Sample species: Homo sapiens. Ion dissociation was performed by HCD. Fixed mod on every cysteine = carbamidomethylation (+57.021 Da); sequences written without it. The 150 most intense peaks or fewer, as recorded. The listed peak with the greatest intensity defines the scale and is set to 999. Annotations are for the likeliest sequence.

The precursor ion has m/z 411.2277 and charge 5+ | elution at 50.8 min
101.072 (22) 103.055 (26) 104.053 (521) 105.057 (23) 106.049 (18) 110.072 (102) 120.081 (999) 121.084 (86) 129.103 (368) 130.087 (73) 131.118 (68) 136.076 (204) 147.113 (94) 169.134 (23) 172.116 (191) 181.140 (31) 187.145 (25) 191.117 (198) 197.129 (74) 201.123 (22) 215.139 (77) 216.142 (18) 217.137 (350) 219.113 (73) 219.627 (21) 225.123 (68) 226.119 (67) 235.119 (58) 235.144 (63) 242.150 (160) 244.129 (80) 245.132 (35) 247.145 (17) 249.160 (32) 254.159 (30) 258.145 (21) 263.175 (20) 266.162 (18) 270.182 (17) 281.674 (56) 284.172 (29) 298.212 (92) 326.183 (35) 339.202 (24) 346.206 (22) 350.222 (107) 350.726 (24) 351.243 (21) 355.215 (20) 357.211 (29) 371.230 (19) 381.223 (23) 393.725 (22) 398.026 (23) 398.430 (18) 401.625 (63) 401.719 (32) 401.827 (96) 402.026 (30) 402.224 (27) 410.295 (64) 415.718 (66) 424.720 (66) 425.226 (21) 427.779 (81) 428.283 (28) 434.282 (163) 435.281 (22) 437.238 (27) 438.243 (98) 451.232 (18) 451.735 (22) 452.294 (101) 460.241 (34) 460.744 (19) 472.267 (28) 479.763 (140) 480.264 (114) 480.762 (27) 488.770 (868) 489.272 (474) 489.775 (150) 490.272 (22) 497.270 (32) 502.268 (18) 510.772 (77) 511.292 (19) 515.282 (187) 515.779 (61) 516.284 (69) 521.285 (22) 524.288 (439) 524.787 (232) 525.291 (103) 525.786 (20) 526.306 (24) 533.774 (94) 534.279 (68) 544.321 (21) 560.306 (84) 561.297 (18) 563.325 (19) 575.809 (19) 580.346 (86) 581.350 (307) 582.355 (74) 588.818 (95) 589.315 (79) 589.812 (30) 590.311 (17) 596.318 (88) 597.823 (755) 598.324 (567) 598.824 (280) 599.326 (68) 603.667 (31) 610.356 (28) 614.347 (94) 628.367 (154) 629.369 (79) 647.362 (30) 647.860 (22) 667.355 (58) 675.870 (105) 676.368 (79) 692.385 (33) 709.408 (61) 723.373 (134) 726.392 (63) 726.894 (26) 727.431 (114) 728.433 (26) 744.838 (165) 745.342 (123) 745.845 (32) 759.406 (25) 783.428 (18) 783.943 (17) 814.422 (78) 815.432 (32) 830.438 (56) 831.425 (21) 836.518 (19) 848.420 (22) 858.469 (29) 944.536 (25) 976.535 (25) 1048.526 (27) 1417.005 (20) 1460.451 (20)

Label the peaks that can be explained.
120.081 imm. F | 488.770 y9^2 | 597.823 y11^2 | 598.324 y11^2 isotope | 104.053 imm. M | 489.272 y9^2 isotope | 524.288 y10^2 | 129.103 y1-H2O | 217.137 a2 | 598.824 y11^2 2nd isotope | 524.787 y10^2 isotope | 191.117 y3^2 | 515.282 y10-H2O^2 | 489.775 y9^2 2nd isotope | 479.763 y9-H2O^2 | 723.373 y7 | 480.264 y9-H2O^2 isotope | 675.870 y13^2 | 525.291 y10^2 2nd isotope | 110.072 imm. H | 438.243 y4 | 588.818 y11-H2O^2 | 147.113 y1 | 596.318 internal PRPSTG | 121.084 imm. F isotope | 244.129 internal DK | 589.315 y11-H2O^2 isotope | 676.368 y13^2 isotope | 215.139 internal LT | 197.129 internal LT-H2O | 219.113 internal FA | 130.087 y1-NH3 | 516.284 y10-H2O^2 2nd isotope | 599.326 y11^2 3rd isotope | 726.392 y14^2 | 515.779 y10-H2O^2 isotope | 667.355 y13-NH3^2 | 235.119 internal PH | 326.183 y9^3 | 589.812 y11-H2O^2 2nd isotope | 647.362 y12^2 | 254.159 internal PR | 357.211 internal LDK | 284.172 y2 | 858.469 b8 | 472.267 internal FAPR | 480.762 y9-H2O^2 2nd isotope | 726.894 y14^2 isotope | 976.535 y9 | 187.145 internal LT-CO | 759.406 b7 | 105.057 imm. M isotope | 381.223 y3 | 647.860 y12^2 isotope | 521.285 y5-H2O | 219.627 y4^2 | 258.145 internal TGV | 371.230 internal LTGV | 266.162 y2-H2O | 216.142 internal LT isotope | 590.311 y11-H2O^2 3rd isotope | 247.145 internal VF

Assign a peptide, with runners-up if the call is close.
MLDKLTGVFAPRPSTGPHK
ID confidence: 99%

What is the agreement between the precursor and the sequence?
Referenced to the computed m/z of 411.2270, the error is +1.7 ppm.

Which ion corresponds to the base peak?
mz=120.081; ion=imm. F; description=the immonium ion of phenylalanine